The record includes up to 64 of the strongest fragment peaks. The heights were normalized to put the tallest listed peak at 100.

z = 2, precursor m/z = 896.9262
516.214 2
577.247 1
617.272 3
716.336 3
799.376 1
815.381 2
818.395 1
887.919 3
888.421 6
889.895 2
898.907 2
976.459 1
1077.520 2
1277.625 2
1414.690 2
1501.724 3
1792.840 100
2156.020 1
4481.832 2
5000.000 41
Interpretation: YQSHTVTSALQC(cam)AGNR, probability 95%
Elemental formula: C73H117N25O26S; Precursor mass error: +3.1 ppm; Bond coverage: 9 of 15; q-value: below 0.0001; Measured neutral mass: 1791.838 Da
What each peak is:
| m/z | ion |
|---|---|
| 1792.840 | precursor+ |
| 888.421 | precursor-NH3++ |
| 716.336 | b6+ |
| 617.272 | b5+ |
| 887.919 | precursor-H2O++ |
| 1501.724 | y14+ |
| 1414.690 | y13+ |
| 1077.520 | y10+ |
| 1277.625 | y12+ |
| 516.214 | b4+ |
| 815.381 | y15++ |
| 976.459 | y9+ |
| 818.395 | y7+ |
| 577.247 | y5+ |
| 799.376 | b7-H2O+ |

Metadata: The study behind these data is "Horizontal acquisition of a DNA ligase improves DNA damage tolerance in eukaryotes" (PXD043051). organism=Adineta vaga. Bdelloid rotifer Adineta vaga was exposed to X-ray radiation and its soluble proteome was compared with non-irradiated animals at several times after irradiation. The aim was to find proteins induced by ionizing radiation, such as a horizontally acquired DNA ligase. Sample conditions: material: whole animal soluble protein extract. Protease: trypsin. Instrument | timsTOF Pro.